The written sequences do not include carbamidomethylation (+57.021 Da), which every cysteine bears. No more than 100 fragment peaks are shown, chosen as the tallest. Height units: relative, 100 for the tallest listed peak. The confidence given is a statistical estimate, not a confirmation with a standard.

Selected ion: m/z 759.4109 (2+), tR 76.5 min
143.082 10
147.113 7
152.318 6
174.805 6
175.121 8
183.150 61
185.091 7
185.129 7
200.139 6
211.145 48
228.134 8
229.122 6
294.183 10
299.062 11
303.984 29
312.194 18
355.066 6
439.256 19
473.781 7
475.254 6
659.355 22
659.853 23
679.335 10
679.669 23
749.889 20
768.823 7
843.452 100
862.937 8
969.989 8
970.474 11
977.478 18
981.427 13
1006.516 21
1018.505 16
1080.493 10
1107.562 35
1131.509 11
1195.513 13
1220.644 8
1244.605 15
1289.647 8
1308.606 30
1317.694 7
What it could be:
1. LSPITYPQGLAMAR [90%]
Chemical formula: C68H112N18O19S
Precursor mass error: +0.0 ppm
Explained intensity: 36%
Bonds covered: 6 of 13
Species: Danio rerio
Precursor neutral mass: 1516.807 Da
Stretches of unproven order: L1-S2, P7-A13
Peak annotations: 175.121 y1, 294.183 internal-PIT-H2O, 312.194 internal-PIT, 475.254 internal-PITY, 659.355 y12²⁺, 659.853 y12²⁺+i, 843.452 y8, 1006.516 y9, 1107.562 y10, 1220.644 y11, 1317.694 y12
Probably co-isolated: PIIDVENM[+15.9949]TDLDK [z=2] - 147.113 y1, 211.145 b2, 439.256 b4, 981.427 y8, 1080.493 y9, 1195.513 y10, 1308.606 y11

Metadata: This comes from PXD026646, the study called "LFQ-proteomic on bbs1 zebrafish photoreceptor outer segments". Species sampled: Danio rerio. Recorded for this sample: material: photoreceptor outer segments (retina); genotype: bbs1 knockout; time: adult, 5 months; extract: sucrose gradient enriched outer segments. The digesting enzyme was trypsin. Instrument: Q Exactive HF (fragmentation by HCD).